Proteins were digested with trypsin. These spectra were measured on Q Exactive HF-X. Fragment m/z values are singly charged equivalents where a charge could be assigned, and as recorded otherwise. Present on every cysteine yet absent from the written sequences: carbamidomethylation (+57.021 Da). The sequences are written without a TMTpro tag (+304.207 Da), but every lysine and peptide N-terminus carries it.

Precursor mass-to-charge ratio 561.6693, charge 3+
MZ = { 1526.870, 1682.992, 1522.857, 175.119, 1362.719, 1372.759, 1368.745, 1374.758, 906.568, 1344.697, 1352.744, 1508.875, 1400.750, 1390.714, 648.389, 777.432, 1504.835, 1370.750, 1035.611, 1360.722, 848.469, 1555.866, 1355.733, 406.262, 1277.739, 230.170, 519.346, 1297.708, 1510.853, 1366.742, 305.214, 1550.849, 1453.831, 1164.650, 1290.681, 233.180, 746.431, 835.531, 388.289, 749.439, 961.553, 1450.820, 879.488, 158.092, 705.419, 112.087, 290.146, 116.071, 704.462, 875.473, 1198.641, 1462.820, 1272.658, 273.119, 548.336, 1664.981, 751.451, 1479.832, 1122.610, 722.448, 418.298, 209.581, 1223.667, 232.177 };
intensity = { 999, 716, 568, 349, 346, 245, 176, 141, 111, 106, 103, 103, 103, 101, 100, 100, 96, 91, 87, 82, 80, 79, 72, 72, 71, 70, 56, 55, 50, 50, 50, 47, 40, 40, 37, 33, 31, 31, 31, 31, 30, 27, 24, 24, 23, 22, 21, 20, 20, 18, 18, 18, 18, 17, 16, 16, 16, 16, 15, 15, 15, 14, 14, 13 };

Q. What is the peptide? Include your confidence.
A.
- TLEEALKDR (prob. 0.99)

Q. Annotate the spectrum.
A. 112.087 [imm(R-NH3)]; 158.092 [y1-NH3]; 175.119 [y1]; 273.119 [y2-NH3]; 290.146 [y2]; 305.214 [whole tag]; 406.262 [b1]; 519.346 [b2]; 648.389 [b3]; 705.419 [y3-NH3]; 722.448 [y3]; 746.431 [b8-NH3^2+]; 749.439 [a4]; 777.432 [b4]; 835.531 [y4]; 848.469 [b5]; 906.568 [y5]; 961.553 [b6]; 1035.611 [y6]; 1164.650 [y7]; 1277.739 [y8]; 1508.875 [b8]; 1682.992 [parent]